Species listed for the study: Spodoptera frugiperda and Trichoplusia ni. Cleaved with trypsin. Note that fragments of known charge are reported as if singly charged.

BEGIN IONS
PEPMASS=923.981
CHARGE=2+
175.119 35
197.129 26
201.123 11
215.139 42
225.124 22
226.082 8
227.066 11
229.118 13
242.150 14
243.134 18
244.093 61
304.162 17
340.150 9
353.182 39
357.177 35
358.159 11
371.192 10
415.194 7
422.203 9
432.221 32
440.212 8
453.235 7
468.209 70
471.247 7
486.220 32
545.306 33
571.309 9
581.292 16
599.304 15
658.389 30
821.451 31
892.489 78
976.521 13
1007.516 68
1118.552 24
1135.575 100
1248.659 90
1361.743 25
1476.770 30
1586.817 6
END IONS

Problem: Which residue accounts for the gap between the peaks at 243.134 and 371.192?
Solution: Peak-to-peak difference 128.058; matches glutamine (Q), residue mass 128.059.

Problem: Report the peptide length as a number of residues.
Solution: It has 15 residues.

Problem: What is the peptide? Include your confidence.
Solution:
1. EIQDLLQDAYLLQER (very high, 99%)

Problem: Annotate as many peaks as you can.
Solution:
175.119 → y1
201.123 → int DL-CO
215.139 → a2
225.124 → b2-H2O
229.118 → int DL
242.150 → int IQ
243.134 → b2
244.093 → int QD
304.162 → y2
353.182 → b3-H2O
357.177 → int IQD
371.192 → b3
415.194 → y3-NH3
432.221 → y3
468.209 → b4-H2O
486.220 → b4
545.306 → y4
571.309 → a5
581.292 → b5-H2O
599.304 → b5
658.389 → y5
821.451 → y6
892.489 → y7
1007.516 → y8
1118.552 → y9-NH3
1135.575 → y9
1248.659 → y10
1361.743 → y11
1476.770 → y12
1586.817 → y13-H2O